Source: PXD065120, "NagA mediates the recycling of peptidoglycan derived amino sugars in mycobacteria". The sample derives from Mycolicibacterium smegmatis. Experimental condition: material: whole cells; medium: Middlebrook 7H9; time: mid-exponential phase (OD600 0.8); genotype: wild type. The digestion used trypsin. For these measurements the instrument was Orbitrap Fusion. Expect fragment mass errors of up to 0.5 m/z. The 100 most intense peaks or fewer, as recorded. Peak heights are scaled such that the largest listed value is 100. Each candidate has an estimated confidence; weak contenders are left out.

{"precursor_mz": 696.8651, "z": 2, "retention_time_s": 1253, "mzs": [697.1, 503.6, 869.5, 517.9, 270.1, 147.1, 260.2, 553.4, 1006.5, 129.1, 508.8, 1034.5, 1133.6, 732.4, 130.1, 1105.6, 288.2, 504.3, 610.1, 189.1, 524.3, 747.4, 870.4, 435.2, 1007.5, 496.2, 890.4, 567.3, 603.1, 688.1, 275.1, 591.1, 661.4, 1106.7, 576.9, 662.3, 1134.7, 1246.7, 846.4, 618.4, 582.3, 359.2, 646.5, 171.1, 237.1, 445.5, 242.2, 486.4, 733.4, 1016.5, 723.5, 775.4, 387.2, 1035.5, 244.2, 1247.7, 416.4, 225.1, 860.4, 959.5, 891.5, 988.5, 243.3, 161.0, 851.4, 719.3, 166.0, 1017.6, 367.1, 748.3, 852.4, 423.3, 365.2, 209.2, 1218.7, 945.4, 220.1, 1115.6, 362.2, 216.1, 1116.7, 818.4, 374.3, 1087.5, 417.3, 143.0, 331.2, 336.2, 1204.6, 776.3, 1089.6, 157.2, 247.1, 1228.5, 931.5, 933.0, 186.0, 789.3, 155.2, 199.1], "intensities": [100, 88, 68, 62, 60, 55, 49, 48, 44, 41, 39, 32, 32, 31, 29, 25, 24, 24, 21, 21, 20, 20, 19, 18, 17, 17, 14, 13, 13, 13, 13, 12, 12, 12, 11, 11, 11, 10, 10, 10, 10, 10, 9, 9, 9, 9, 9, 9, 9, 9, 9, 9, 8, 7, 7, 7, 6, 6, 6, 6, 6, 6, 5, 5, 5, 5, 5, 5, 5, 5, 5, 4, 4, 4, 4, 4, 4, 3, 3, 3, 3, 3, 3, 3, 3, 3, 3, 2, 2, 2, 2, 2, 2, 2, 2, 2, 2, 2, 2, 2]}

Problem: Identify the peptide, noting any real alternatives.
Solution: TSVVHHNDSGVLK
How sure: 99%

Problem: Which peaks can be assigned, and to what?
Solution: 869.5 is y8, 517.9 is b10++, 270.1 is b3-H2O, 147.1 is y1, 260.2 is y2 or a3, 553.4 is y10++, 1006.5 is y9, 129.1 is y1-H2O, 1034.5 is b10, 1133.6 is b11, 732.4 is y7, 1105.6 is y10, 288.2 is b3, 189.1 is b2, 524.3 is b5, 747.4 is a7, 870.4 is y8 isotope, 435.2 is y8++, 1007.5 is y9 isotope, 496.2 is a5, 890.4 is b8, 567.3 is b11++, 603.1 is y11++, 688.1 is precursor-H2O++, 661.4 is b6, 1106.7 is y10 isotope, 1134.7 is b11 isotope, 1246.7 is b12, 618.4 is y6, 359.2 is y3 or a4, 646.5 is y12++, 171.1 is b2-H2O, 242.2 is y2-H2O, 486.4 is y5-NH3, 733.4 is y7 isotope, 1016.5 is b10-H2O, 775.4 is b7, 387.2 is b4, 1035.5 is b10 isotope, 1247.7 is b12 isotope, 416.4 is y4, 959.5 is b9-H2O, 891.5 is b8 isotope, 988.5 is y9-H2O, 161.0 is a2, 851.4 is y8-H2O, 1218.7 is a12, 1115.6 is b11-H2O, 1116.7 is b11-H2O isotope, 1087.5 is y10-H2O, 1204.6 is y11, 776.3 is b7 isotope

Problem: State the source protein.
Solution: Anthranilate synthase component II trpG (trpG, I7FCA3), residues 111 to 123.

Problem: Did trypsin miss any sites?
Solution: Missed sites: 0.